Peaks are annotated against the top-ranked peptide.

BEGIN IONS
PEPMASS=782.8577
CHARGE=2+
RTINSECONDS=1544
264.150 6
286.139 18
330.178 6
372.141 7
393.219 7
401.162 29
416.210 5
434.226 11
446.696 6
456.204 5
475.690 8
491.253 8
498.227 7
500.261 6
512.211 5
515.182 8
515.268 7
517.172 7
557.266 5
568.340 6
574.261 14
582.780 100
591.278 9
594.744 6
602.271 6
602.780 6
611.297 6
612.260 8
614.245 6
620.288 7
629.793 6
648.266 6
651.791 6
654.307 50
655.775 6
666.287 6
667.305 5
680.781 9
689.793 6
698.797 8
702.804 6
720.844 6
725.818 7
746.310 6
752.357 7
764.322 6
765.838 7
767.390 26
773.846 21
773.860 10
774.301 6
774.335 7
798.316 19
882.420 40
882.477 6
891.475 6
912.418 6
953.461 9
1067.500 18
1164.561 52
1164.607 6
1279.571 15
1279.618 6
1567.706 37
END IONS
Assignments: y4 434.226 | y5 +G 491.253 | y6 +Y 654.307 | y7 +I 767.390 | y8 +D 882.420 | y9 +A 953.461 | y10 +N 1067.500 | y11 +P 1164.561 | y11++ 582.780 | y12 +D 1279.571 | b3 +GLD 286.139 | b4 +D 401.162 | b5 +P 498.227 | b6 +N 612.260 | b8 +AD 798.316 | y4-H2O 416.210 | y11-NH3++ 574.261 | p-H2O++ 773.860 | p-NH3++ 774.335
Possible sequences:
#1 GLDDPNADIYGDTAK	0.99
Elemental formula: C66H101N17O27 | Calculated mass: 1563.7053 Da | Mass error: -2.8 ppm | Bond coverage: 9 of 14 | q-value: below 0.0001 | Protein: Porphyromonas-type peptidyl-arginine deiminase (CCNA_00211, A0A0H3C5E1) | Position in protein: 223-237 | Organism: Caulobacter vibrioides | Precursor neutral mass: 1563.701 Da | Specificity: one end was not made by the enzyme | Order not shown by the fragments: G1-D3, D12-K15

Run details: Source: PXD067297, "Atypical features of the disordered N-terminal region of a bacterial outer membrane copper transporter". Material from Caulobacter vibrioides NA1000 was analysed. Experimental condition: strain: NA1000; medium: PYE. Peptides were produced with trypsin as the protease. Source instrument: timsTOF Pro.